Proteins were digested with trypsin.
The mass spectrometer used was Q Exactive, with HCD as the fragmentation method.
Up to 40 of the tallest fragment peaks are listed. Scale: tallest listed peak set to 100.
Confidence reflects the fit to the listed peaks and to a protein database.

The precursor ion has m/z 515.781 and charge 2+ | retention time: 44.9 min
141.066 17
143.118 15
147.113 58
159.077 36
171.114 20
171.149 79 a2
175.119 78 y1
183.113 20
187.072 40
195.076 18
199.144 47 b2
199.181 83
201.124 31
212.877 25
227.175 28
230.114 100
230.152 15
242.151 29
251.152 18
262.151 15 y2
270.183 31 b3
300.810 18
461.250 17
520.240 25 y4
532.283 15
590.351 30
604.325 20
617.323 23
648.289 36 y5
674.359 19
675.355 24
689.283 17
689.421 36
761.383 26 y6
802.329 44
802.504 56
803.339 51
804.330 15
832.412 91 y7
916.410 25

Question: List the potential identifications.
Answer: VVALQEESR
Certainty: 99%
Other contenders: nothing close